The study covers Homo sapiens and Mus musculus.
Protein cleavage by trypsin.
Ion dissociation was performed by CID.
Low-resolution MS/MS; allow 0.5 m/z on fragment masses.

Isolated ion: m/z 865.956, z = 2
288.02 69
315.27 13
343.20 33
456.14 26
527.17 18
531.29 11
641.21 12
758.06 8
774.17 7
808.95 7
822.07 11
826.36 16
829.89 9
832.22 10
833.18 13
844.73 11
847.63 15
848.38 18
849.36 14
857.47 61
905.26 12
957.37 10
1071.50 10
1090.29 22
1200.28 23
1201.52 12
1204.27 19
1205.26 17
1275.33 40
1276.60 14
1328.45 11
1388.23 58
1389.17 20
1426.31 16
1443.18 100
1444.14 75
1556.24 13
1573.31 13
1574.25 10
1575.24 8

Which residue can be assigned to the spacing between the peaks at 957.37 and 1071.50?
The peaks are 114.13 apart, matching asparagine (N) with residue mass 114.04.

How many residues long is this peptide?
A total of 13 residues.

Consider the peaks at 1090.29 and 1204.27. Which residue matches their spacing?
For a gap of 113.98, the match is asparagine (N), with residue mass 114.04.

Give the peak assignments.
| m/z | ion |
|---|---|
| 288.02 | y2 +IR |
| 531.29 | y4 +QD |
| 774.17 | y6 +NE |
| 905.26 | y7 +M |
| 1090.29 | y9 +GQ |
| 1204.27 | y10 +N |
| 1275.33 | y11 +A |
| 1388.23 | y12 +L |
| 343.20 | b1 +[+229.1629]-I |
| 456.14 | b2 +L |
| 527.17 | b3 +A |
| 641.21 | b4 +N |
| 826.36 | b6 +GQ |
| 957.37 | b7 +M |
| 1071.50 | b8 +N |
| 1328.45 | b10 +EQ |
| 1205.26 | y10 M+1 |
| 1389.17 | y12 M+1 |

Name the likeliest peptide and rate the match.
[+229.1629]-ILANGQMNEQDIR [99%]

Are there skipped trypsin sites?
It has none.

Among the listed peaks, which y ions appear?
y2, y4, y6, y7, y9, y10, y11 and y12.